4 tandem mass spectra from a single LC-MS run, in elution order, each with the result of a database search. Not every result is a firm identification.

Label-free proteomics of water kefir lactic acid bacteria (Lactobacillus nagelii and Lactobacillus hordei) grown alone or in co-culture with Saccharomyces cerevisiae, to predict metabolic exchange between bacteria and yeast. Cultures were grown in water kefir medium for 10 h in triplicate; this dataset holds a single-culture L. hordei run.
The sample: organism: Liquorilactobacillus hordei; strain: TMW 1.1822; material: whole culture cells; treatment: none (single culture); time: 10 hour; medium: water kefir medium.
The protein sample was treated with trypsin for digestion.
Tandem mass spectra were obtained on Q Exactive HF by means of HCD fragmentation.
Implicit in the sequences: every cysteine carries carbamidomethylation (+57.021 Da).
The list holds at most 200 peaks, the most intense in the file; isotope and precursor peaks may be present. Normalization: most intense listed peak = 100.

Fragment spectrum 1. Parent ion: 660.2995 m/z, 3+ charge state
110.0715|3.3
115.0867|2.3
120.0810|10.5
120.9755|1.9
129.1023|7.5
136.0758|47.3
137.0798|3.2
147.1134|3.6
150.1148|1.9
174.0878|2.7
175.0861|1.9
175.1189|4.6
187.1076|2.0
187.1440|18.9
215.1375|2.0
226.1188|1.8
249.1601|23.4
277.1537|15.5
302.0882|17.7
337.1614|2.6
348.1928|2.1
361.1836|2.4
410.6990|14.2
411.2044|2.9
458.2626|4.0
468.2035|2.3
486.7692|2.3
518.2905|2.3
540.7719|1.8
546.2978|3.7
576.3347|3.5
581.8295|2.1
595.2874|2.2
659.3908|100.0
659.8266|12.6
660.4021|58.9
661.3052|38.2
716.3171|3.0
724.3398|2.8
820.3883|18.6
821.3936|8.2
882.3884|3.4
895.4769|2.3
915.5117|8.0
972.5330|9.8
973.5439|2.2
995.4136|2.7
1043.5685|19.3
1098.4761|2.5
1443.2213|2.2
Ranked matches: {"AGHAMTFYDYPQEYQR selected as M+2": "75%"}
Identified fragments:
110.0715,imm. H
120.0810,imm. F
136.0758,imm. Y
137.0798,imm. Y 13C
175.1189,y1
337.1614,b4
410.6990,y6²⁺
411.2044,y6²⁺ 13C
468.2035,b5
595.2874,y4
716.3171,b7
820.3883,y6
821.3936,y6 13C
1098.4761,y8

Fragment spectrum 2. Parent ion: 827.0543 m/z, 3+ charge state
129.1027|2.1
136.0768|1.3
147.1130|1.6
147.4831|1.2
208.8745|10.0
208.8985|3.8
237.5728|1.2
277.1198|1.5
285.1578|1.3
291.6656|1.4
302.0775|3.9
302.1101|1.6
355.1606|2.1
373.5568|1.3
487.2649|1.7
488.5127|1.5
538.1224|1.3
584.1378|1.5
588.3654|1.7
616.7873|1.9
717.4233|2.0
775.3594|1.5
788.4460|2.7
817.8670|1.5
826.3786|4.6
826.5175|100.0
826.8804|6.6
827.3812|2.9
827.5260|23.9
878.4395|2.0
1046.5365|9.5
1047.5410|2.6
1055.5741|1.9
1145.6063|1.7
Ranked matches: {"QKNEESEESANSVEEAELNLTK selected as M+1": "85%"}
Formula: C100H164N28O45
Theoretical neutral mass: 2477.1405 Da
Explained intensity: 12%
Protein's organism: Liquorilactobacillus hordei
Stretches of unproven order: Q1-S12, L18-T21
Identified fragments:
129.1027,y1-H2O
147.1130,y1
588.3654,y5
717.4233,y6
788.4460,y7
1046.5365,y9
1047.5410,y9 13C
1145.6063,y10

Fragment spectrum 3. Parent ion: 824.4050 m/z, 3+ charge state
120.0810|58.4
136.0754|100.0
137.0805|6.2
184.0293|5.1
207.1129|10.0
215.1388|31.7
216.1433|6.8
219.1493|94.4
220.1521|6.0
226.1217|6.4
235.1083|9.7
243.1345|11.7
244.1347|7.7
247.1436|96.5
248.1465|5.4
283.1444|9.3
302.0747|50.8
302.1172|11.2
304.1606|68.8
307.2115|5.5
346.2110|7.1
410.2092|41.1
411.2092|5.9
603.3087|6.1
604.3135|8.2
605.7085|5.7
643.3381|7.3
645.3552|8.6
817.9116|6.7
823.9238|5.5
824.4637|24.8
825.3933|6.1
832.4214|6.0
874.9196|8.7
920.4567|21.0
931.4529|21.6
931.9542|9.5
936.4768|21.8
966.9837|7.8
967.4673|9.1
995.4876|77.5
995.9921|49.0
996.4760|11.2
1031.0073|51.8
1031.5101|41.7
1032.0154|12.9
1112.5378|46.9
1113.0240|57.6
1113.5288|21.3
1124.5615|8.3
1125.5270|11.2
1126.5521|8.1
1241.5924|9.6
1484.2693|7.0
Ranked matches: {"VFYAGAIDRPGSNADYQLIDER selected as M+1": "90%"}
Formula: C109H164N30O36
Theoretical neutral mass: 2469.1925 Da
Explained intensity: 69%
Protein's organism: Liquorilactobacillus hordei
Stretches of unproven order: V1-F2, D8-D15, Y16-Q17, L18-D20, E21-R22
Identified fragments:
120.0810,imm. F
136.0754,imm. Y
137.0805,imm. Y 13C
207.1129,internal-YA-CO
219.1493,a2
220.1521,a2 13C
235.1083,internal-YA
247.1436,b2
248.1465,b2 13C
304.1606,y2
410.2092,b3
411.2092,b3 13C
645.3552,y5
874.9196,y15²⁺
931.4529,y16²⁺
931.9542,y16²⁺ 13C
936.4768,y7
966.9837,y17²⁺
995.4876,y18²⁺
995.9921,y18²⁺ 13C
1031.0073,y19²⁺
1031.5101,y19²⁺ 13C
1032.0154,y19²⁺ 13C2
1112.5378,y20²⁺

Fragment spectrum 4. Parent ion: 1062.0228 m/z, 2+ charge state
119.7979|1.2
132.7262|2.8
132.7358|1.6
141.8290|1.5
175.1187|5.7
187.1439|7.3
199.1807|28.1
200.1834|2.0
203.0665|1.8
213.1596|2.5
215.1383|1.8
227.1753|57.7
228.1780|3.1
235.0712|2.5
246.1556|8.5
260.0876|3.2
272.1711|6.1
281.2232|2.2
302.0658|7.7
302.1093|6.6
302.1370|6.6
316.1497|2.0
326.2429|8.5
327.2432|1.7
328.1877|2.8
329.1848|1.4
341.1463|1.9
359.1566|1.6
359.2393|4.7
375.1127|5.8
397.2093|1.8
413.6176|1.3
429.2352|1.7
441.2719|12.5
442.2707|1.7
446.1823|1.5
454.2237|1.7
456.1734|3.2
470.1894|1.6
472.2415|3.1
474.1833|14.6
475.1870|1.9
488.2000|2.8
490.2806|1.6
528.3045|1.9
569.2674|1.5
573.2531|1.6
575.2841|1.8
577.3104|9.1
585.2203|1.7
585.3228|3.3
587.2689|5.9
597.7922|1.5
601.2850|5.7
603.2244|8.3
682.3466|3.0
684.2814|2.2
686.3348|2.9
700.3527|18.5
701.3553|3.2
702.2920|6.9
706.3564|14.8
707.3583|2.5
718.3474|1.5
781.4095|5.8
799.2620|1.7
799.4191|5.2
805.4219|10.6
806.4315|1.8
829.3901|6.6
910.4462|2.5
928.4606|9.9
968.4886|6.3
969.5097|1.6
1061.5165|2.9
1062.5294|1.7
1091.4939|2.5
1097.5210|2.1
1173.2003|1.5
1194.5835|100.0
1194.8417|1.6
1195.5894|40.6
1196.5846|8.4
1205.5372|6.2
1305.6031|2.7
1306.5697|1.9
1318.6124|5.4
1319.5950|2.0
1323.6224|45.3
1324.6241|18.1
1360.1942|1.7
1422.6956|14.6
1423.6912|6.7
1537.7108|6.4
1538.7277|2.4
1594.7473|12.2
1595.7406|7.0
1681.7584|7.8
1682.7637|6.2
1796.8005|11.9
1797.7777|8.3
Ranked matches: {"LLVDSGDVEPEYVESMIAR selected as M+1": "99%"}
Formula: C92H148N22O33S
Theoretical neutral mass: 2121.0300 Da
Explained intensity: 77%
Protein's organism: Liquorilactobacillus hordei
Stretches of unproven order: none
Identified fragments:
175.1187,y1
199.1807,a2
200.1834,a2 13C
203.0665,internal-DS
213.1596,internal-LV
227.1753,b2
228.1780,b2 13C
246.1556,y2
260.0876,internal-DSG
302.1370,internal-VDS
316.1497,internal-VES
326.2429,b3
327.2432,b3 13C
328.1877,internal-LVD
359.1566,internal-VDSG
359.2393,y3
375.1127,internal-DSGD
441.2719,b4
490.2806,y4
528.3045,b5
577.3104,y5
585.3228,b6
597.7922,y10²⁺
682.3466,b7-H2O
700.3527,b7
701.3553,b7 13C
706.3564,y6
707.3583,y6 13C
781.4095,b8-H2O
799.4191,b8
805.4219,y7
806.4315,y7 13C
910.4462,b9-H2O
928.4606,b9
968.4886,y8
1061.5165,prec²⁺
1097.5210,y9
1194.5835,y10
1195.5894,y10 13C
1196.5846,y10 13C2
1305.6031,y11-H2O
1323.6224,y11
1324.6241,y11 13C
1422.6956,y12
1423.6912,y12 13C
1537.7108,y13
1594.7473,y14
1595.7406,y14 13C
1681.7584,y15
1682.7637,y15 13C
1796.8005,y16